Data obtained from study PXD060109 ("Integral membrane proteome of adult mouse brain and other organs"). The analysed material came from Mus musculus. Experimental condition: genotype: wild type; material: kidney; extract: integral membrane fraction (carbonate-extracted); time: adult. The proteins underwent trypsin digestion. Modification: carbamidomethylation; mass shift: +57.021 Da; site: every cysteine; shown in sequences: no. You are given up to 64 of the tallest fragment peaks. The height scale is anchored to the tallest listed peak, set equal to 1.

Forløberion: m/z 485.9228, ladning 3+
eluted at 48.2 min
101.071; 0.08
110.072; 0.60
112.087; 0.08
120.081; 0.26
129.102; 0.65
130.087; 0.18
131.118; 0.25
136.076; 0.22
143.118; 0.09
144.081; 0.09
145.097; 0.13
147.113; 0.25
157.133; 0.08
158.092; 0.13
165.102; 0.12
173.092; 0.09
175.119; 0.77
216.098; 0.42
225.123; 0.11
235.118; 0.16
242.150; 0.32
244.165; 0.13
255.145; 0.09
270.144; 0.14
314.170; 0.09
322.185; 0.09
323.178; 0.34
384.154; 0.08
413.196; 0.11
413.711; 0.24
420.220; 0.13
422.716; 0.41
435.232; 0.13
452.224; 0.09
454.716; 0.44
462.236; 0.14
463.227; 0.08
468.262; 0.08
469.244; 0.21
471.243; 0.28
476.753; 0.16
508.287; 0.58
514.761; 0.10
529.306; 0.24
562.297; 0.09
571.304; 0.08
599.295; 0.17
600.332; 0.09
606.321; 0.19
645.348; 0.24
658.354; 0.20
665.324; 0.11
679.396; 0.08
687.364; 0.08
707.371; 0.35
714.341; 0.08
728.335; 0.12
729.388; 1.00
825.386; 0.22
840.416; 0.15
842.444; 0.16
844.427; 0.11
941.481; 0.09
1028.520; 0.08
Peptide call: TNVLSPHTSGSISR
Match probability: 99%
PTMs: none
Chemical formula: C60H102N20O22
Calculated monoisotopic mass: 1454.7478 Da
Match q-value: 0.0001
Source protein: Lysophosphatidic acid receptor 3 (Lpar3, Q9EQ31)
Protein positions: 217-230
Observed mass: 1454.747 Da
Stretches of unproven order: T1-N2, G10-S13
Fragment matches: 110.072 [immonium H], 112.087 [immonium R-NH3], 158.092 [y1-NH3], 175.119 [y1], 216.098 [b2], 413.711 [y8-H2O++], 422.716 [y8++], 462.236 [y9-H2O++], 469.244 [b9++], 471.243 [y9++], 514.761 [y10++], 562.297 [y11-H2O++], 571.304 [y11++], 606.321 [y6], 707.371 [y7], 844.427 [y8], 941.481 [y9], 1028.520 [y10]
Probable co-eluting peptide: M[+15.9949]PEFYNR (2+), giving 452.224 [y3], 599.295 [y4], 728.335 [y5], 825.386 [y6]